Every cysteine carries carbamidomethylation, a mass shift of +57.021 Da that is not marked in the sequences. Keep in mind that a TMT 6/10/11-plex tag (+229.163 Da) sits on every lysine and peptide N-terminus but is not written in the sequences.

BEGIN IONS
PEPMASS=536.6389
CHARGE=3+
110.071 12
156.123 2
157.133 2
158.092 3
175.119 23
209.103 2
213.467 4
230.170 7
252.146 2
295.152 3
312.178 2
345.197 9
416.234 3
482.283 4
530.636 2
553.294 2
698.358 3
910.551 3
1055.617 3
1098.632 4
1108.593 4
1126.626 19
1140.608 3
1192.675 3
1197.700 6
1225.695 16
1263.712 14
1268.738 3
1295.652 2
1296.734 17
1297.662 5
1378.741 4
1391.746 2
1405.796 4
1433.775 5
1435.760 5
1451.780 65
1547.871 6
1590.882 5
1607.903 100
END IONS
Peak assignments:
175.119  y1
312.178  y2
482.283  y4
698.358  y6
1055.617  y7
1192.675  y8
1263.712  y9
345.197  b1
416.234  b2
553.294  b3
910.551  b4
1126.626  b6
1225.695  b7
1296.734  b8
158.092  y1-NH3
295.152  y2-NH3
1098.632  a6
1197.700  a7
1268.738  a8
530.636  precursor-H2O 3+
1607.903  precursor
110.071  immonium H
230.170  cleaved tag
Top hit: DAHKSEVAHR [0.99]
Mods: only the fixed ones | Chemical formula: C63[13C]8H116N20[15N]2O20 | Theoretical neutral mass: 1606.8945 Da | Intensity explained: 68% | Species: Homo sapiens | Residues the ladder does not order: S5-E6

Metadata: Origin (species): Homo sapiens. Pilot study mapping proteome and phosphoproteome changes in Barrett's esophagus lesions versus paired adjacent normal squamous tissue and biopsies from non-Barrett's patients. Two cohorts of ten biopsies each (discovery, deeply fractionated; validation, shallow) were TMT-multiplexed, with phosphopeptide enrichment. Recorded for this sample: material: esophageal biopsy; multiplexed: Barrett's esophagus, paired adjacent normal and non-Barrett's control biopsies. Protease used: trypsin. The measurements were made on Q Exactive HF-X. Processing: isotope clusters collapsed and converted to charge 1; other peaks left as measured.